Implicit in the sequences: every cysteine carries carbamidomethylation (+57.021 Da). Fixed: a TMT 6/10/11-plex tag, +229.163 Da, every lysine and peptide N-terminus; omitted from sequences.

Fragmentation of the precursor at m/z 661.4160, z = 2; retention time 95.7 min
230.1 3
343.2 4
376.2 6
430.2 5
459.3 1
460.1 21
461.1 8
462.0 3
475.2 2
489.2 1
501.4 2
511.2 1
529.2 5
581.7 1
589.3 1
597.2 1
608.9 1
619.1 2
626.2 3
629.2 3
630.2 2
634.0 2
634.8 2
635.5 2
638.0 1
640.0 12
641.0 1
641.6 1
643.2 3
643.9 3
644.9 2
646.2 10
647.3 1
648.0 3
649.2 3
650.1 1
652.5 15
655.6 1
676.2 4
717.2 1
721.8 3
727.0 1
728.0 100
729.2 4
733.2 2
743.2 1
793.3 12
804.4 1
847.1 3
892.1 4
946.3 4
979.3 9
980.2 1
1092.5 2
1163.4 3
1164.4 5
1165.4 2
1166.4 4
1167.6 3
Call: LSVFGNVK (confidence 99%)
Modified residues: only the fixed ones | Chemical formula: C56[13C]8H106N12[15N]2O15 | Monoisotopic mass: 1320.8171 Da | Precursor error: +0.2 ppm | Backbone bonds with an ion: 6 of 7 | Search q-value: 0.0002 | From protein: Melanoma-associated antigen E1 (Magee1, Q6PCZ4) | Residues: 586-593 | Protein's organism: Mus musculus | Precursor neutral mass: 1320.817 Da
Peaks accounted for:
230.1 3 ?
343.2 4 b1
376.2 6 y1
430.2 5 b2
459.3 1 ?
460.1 21 ?
461.1 8 ?
462.0 3 ?
475.2 2 y2
489.2 1 ?
501.4 2 a3
511.2 1 ?
529.2 5 b3
581.7 1 ?
589.3 1 ?
597.2 1 ?
608.9 1 ?
619.1 2 ?
626.2 3 ?
629.2 3 y4-17
630.2 2 ?
634.0 2 ?
634.8 2 ?
635.5 2 ?
638.0 1 ?
640.0 12 ?
641.0 1 ?
641.6 1 ?
643.2 3 ?
643.9 3 ?
644.9 2 ?
646.2 10 y4
647.3 1 y4 iso1
648.0 3 ?
649.2 3 ?
650.1 1 ?
652.5 15 precursor-18^2
655.6 1 ?
676.2 4 b4
717.2 1 ?
721.8 3 ?
727.0 1 ?
728.0 100 ?
729.2 4 ?
733.2 2 ?
743.2 1 ?
793.3 12 y5
804.4 1 ?
847.1 3 b6
892.1 4 ?
946.3 4 b7
979.3 9 y7
980.2 1 y7 iso1
1092.5 2 ?
1163.4 3 ?
1164.4 5 ?
1165.4 2 ?
1166.4 4 ?
1167.6 3 ?

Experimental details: The origin of the sample is Mus musculus. enzyme=trypsin. How were the ions fragmented? By CID. Fragment m/z values are accurate only to about 0.5.